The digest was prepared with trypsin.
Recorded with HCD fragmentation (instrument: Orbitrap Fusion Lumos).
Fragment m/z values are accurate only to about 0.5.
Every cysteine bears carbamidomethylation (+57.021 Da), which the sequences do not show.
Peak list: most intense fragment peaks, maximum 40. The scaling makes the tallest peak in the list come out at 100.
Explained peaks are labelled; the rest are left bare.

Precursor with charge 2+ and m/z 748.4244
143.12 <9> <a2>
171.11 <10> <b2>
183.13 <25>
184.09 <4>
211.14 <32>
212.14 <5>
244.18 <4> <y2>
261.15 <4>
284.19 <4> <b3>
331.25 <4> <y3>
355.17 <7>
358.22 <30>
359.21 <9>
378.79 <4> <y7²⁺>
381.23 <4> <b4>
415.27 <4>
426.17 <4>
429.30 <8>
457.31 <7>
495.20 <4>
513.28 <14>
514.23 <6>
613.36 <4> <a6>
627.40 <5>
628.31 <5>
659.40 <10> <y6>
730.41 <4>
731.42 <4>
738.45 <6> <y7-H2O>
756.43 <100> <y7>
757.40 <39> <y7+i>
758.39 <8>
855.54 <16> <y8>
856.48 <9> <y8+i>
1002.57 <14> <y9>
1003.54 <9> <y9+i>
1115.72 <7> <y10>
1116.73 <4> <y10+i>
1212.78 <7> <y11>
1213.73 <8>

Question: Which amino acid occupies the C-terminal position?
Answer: That is lysine (K).

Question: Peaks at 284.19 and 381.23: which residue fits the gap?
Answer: With a residue mass of 97.05, proline (P) matches the gap of 97.04.

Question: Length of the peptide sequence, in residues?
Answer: The peptide is 14 residues long.

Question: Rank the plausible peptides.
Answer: GILPLFVPPCASPK
Match confidence: 99%
Also possible: none found

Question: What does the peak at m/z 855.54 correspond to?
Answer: The ion at m/z 855.54 is y8, corresponding to the last 8 residues (VPPCASPK), charge 1+.

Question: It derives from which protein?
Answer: Piwi-like protein 1 (Tb10.70.5520, Q38C22), residues 808 to 821.

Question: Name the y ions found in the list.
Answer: y2, y3, y6, y7, y8, y9, y10 and y11.

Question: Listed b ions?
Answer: b2, b3 and b4.